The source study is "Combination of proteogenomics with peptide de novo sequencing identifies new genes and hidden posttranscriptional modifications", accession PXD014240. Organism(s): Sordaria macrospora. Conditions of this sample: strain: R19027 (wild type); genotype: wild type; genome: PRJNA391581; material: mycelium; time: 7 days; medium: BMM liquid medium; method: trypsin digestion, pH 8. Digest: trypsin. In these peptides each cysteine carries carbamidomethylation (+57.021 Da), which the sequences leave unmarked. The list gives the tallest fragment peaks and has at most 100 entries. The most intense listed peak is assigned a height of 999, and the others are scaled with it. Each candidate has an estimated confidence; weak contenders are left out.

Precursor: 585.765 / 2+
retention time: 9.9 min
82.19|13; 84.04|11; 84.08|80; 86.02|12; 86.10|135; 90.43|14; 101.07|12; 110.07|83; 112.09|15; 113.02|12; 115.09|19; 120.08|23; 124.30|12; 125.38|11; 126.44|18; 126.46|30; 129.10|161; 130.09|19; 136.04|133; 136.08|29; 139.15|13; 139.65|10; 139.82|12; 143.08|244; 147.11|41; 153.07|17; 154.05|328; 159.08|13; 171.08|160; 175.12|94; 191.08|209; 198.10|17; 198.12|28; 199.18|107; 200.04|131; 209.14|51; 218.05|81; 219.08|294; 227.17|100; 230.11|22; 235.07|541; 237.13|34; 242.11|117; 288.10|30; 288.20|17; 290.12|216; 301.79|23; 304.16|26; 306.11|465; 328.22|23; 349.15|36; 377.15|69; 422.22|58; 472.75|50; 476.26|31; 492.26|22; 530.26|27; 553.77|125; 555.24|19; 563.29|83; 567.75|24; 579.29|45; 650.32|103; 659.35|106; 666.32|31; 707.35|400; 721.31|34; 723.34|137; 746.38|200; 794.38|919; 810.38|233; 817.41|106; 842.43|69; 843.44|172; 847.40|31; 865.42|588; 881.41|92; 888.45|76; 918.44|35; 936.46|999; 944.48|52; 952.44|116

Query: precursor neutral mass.
By the relation M = (m/z − 1.00728) × 2, M is 1169.515 Da.

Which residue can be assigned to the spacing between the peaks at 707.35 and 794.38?
Delta = 87.03; match: serine (S) (residue mass 87.03).

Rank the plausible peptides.
SM[+15.9949]AASGSSGMLR - 0.99

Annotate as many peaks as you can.
y10 = 936.46, y8 = 794.38, y9 = 865.42, b2 = 235.07, b3 = 306.11, y7 = 707.35, internal-M[+15.9949]A = 219.08, internal-AA = 143.08, internal-M[+15.9949]AA = 290.12, internal-M[+15.9949]A-CO = 191.08, b2-CH4SO = 171.08, imm L/I = 86.10, precursor-CH4SO++ = 553.77, b3-CH4SO = 242.11, y6 = 650.32, y1 = 175.12, y5 = 563.29, b4 = 377.15, a4 = 349.15, y10-H2O = 918.44, y4 = 476.26, y9-H2O = 847.40, b3-H2O = 288.10, internal-AAS = 230.11, internal-AA-CO = 115.09, y2 = 288.20, imm R-NH3 = 112.09, internal-AS = 159.08

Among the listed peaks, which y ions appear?
y1, y2, y4, y5, y6, y7, y8, y9 and y10.